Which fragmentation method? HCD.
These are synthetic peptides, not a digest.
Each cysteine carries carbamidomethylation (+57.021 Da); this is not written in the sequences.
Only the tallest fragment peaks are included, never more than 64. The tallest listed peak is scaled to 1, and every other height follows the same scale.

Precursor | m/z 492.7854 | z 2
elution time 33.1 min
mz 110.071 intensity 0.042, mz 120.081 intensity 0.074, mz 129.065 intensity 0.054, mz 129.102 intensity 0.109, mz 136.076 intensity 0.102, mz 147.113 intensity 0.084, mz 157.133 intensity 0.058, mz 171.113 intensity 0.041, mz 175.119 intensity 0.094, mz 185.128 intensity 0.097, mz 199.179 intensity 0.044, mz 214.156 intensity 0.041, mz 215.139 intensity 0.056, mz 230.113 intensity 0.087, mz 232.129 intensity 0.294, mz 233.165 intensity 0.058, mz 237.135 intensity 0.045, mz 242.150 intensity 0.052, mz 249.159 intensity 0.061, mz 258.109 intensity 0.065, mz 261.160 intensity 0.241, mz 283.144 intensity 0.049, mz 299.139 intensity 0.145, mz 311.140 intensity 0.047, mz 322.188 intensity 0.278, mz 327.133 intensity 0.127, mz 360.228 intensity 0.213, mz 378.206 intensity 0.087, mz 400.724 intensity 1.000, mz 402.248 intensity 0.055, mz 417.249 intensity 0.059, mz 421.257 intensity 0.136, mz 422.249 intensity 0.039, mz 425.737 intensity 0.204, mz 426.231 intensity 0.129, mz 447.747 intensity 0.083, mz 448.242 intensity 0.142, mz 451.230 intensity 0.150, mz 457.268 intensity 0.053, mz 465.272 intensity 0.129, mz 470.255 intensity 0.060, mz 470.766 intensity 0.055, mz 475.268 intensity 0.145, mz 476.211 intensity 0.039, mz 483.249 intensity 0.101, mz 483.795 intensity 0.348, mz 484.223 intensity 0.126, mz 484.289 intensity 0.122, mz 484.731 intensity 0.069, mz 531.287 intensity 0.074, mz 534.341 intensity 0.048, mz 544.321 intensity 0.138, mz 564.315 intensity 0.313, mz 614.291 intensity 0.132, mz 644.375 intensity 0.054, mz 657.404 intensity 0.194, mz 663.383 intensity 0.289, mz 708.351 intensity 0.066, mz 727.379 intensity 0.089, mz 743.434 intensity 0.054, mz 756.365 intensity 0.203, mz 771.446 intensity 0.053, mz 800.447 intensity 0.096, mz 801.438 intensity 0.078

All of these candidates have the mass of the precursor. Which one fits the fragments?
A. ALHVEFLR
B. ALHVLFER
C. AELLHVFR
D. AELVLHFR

B

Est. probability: 0.99
Labelled peaks: 110.071: H immonium | 120.081: F immonium | 157.133: a2 | 175.119: y1 | 185.128: b2 | 322.188: b3 | 360.228: int(VLF) | 400.724: y6++ | 421.257: b4 | 451.230: y3 | 457.268: y7++ | 534.341: b5 | 564.315: y4 | 663.383: y5 | 800.447: y6